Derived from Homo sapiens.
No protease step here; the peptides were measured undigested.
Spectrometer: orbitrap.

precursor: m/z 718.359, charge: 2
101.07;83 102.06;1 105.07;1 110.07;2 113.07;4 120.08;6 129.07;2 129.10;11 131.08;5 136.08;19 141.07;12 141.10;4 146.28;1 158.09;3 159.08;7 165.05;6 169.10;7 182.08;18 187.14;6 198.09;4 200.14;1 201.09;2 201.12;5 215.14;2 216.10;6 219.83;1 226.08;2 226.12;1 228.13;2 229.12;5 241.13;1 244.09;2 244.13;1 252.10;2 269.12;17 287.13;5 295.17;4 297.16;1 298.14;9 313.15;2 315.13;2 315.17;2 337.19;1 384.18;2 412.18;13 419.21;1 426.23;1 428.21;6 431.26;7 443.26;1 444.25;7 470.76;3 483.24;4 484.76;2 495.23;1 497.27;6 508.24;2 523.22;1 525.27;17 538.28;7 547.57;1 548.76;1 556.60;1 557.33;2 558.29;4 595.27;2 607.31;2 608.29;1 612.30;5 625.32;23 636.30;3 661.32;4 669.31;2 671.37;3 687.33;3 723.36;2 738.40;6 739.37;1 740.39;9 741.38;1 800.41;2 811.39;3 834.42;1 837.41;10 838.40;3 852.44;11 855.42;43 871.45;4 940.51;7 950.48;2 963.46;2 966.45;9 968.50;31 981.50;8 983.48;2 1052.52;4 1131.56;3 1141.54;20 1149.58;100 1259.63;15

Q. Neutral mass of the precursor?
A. Neutral mass: 1434.703 Da; formula: (m/z − 1.00728) × 2.

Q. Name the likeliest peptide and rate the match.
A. ASQPAENISKDLY (near certain)

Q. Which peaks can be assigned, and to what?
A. imm. E = 102.06; a2 = 131.08; imm. Y = 136.08; b2-H2O = 141.07; int(PA-CO) = 141.10; b2 = 159.08; int(PA) = 169.10; y1 = 182.08; int(SQ-H2O) = 198.09; int(NI-CO) = 200.14; int(AE) = 201.09; int(IS) = 201.12; int(SQ) = 216.10; int(EN-H2O) = 226.08; int(QP) = 226.12; int(NI) = 228.13; int(DL) = 229.12; int(EN) = 244.09; int(KD) = 244.13; b3-H2O = 269.12; b3 = 287.13; y2 = 295.17; int(QPA) = 297.16; int(PAE) = 298.14; int(SQP) = 313.15; int(AEN) = 315.13; b4 = 384.18; int(PAEN) = 412.18; int(AENI) = 428.21; int(NISK) = 443.26; int(ISKD) = 444.25; int(PAENI) = 525.27; y4 = 538.28; y5-H2O = 607.31; y5-NH3 = 608.29; int(PAENIS) = 612.30; y5 = 625.32; y6 = 738.40; b8 = 811.39; y7-H2O = 834.42; y7 = 852.44; y8-H2O = 963.46; y8 = 981.50; y9 = 1052.52; y10-H2O = 1131.56; b11 = 1141.54; y10 = 1149.58; y11-H2O = 1259.63

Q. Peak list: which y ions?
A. y1, y2, y4, y5, y6, y7, y8, y9 and y10.

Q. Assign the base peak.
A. Assignment for m/z 1149.58: y10, i.e. the last 10 residues (PAENISKDLY), charge 1+.

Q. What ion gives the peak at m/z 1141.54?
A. m/z 1141.54 is due to b11, that is, the first 11 residues (ASQPAENISKD), charge 1+.

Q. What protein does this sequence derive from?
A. A-kinase-interacting protein 1 (AKIP1, Q9NQ31), residues 160 to 172.